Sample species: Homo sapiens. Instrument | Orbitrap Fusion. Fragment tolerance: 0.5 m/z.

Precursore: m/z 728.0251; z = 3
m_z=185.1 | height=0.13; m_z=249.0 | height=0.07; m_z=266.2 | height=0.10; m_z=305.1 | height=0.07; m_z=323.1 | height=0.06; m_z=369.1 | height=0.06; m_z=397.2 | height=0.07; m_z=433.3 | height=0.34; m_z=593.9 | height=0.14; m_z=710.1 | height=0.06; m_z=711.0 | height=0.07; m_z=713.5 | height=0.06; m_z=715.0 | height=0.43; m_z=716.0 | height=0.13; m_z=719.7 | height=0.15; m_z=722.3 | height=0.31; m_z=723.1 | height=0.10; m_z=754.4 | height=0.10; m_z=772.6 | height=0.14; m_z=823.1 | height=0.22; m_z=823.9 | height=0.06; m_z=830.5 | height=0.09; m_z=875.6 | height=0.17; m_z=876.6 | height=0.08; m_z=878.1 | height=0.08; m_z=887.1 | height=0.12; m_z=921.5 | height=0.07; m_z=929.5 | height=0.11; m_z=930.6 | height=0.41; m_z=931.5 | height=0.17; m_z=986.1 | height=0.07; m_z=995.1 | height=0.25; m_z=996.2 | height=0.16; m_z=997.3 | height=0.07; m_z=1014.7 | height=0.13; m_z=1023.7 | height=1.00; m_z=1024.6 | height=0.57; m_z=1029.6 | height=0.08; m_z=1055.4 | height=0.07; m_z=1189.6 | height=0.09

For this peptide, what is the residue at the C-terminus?
R = arginine.

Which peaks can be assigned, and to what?
y1: 185.1
b3-H2O: 305.1
b3: 323.1
y3: 433.3
y9^2: 593.9
y11^2: 715.0
precursor-H2O^3: 722.3
b7: 754.4
y12^2: 772.6
y13^2: 823.1
b15^2: 875.6
y14-H2O^2: 878.1
y14^2: 887.1
y15-H2O^2: 921.5
y15^2: 930.6
y16-H2O^2: 986.1
y16^2: 995.1
y17-H2O^2: 1014.7
y17^2: 1023.7
y8-H2O: 1055.4

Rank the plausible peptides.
{"K[Label:13C(6)15N(2)]GESQTDIEITR[Label:13C(6)15N(4)]EEDFTR[Label:13C(6)15N(4)]": "99%"}

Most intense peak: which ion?
m/z 1023.7, ion y17^2, the last 17 residues (GESQTDIEITREEDFTR), charge 2+.